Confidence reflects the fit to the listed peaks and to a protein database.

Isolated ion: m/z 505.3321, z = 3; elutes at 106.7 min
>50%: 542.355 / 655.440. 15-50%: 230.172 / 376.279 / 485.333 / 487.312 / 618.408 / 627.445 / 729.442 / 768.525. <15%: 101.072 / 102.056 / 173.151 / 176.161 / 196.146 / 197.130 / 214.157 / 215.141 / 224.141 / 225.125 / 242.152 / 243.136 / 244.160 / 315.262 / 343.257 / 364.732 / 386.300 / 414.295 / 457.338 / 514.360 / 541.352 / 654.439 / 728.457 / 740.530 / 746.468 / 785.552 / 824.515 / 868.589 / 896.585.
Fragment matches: 376.279 y1 +K[+229.1629]; 618.408 y3 +LE; 746.468 y4 +Q; 343.257 b1 +[+229.1629]-L; 414.295 b2 +A; 485.333 b3 +A; 542.355 b4 +G; 655.440 b5 +L; 768.525 b6 +L; 896.585 b7 +Q; 487.312 y2-H2O; 244.160 y2-H2O++; 728.457 y4-H2O; 729.442 y4-NH3; 364.732 y4-H2O++; 315.262 a1; 386.300 a2; 457.338 a3; 514.360 a4; 627.445 a5; 740.530 a6; 868.589 a7; 214.157 LQ-CO internal; 215.141 LE-CO internal; 225.125 LE-H2O internal; 242.152 LQ internal; 243.136 LE internal; 101.072 immonium Q; 102.056 immonium E; 230.172 cleaved tag
Possible identities:
1) [+229.1629]-LAAGLLQLEK[+229.1629] (prob. 99%)
PTMs: a TMT 6/10/11-plex tag on the N-terminus and a TMT 6/10/11-plex tag on K10
Monoisotopic mass: 1512.9645 Da
Share of listed intensity explained: 96%
Backbone bonds with an ion: 8 of 9
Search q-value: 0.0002
From protein: Chemotaxis protein CheA (Dhaf_4155, B8FTS1)
Position in protein: 31-40
Measured neutral mass: 1512.974 Da
Order not shown by the fragments: L8-E9

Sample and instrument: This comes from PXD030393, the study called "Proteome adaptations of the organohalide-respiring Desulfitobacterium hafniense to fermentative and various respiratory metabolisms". The analysed material came from Desulfitobacterium hafniense DCB-2. Recorded for this sample: strain: DCB-2; material: cells; extract: OFF-Gel peptide fraction; fraction: 07. The protease here was trypsin. The instrument was Orbitrap Fusion Lumos, and the fragmentation method was HCD.